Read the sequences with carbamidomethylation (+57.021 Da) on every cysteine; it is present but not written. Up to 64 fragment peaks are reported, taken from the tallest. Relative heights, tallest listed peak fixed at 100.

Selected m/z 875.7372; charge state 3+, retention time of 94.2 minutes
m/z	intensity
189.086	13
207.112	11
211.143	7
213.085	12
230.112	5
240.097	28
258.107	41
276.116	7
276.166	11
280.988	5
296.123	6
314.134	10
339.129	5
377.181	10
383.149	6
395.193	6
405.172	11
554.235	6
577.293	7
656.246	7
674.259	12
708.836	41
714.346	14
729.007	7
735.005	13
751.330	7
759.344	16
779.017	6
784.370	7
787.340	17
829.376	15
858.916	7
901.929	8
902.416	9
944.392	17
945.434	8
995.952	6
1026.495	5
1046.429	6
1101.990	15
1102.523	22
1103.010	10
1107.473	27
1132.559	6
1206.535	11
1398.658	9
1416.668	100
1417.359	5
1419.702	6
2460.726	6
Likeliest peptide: STSFPDTSSEGIPLVYDDHTAETR [high, 99%]
Modifications: none | Formula: C112H169N29O44 | Calculated mass: 2624.1878 Da | Intensity explained: 63% | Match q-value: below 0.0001 | From protein: UPF0354 protein BATR1942_12720 (BATR1942_12720, A0ABN3ZEP5) | Observed mass: 2624.190 Da | Order taken from the database: S1-T2, P5-D6, S9-I12, P13-L14, T20-E22, T23-R24
Fragment annotation:
189.086	13	b2
207.112	11	?
211.143	7	int(IP)
213.085	12	int(PD)
230.112	5	y4-17(2+)
240.097	28	?
258.107	41	b3-18
276.116	7	b3
276.166	11	y2
280.988	5	?
296.123	6	int(PDT-18)
314.134	10	int(PDT)
339.129	5	?
377.181	10	?
383.149	6	?
395.193	6	?
405.172	11	b4-18
554.235	6	y9(2+)
577.293	7	y5
656.246	7	?
674.259	12	?
708.836	41	y12(2+)
714.346	14	y6
729.007	7	?
735.005	13	?
751.330	7	?
759.344	16	?
779.017	6	?
784.370	7	?
787.340	17	?
829.376	15	y7
858.916	7	?
901.929	8	y16(2+)
902.416	9	?
944.392	17	y8
945.434	8	y17(2+)
995.952	6	y18(2+)
1026.495	5	?
1046.429	6	?
1101.990	15	y20(2+)
1102.523	22	?
1103.010	10	?
1107.473	27	y9
1132.559	6	?
1206.535	11	y10
1398.658	9	y12-18
1416.668	100	y12
1417.359	5	?
1419.702	6	?
2460.726	6	?

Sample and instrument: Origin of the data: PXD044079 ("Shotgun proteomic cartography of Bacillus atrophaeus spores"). This one is from Bacillus atrophaeus ATCC 9372. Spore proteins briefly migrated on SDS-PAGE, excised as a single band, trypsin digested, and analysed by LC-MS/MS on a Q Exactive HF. Sample details: strain: ATCC 9372; material: spores; extract: SDS-PAGE single band, trypsin digest. enzyme=trypsin. Mass spectrometer: Q Exactive HF.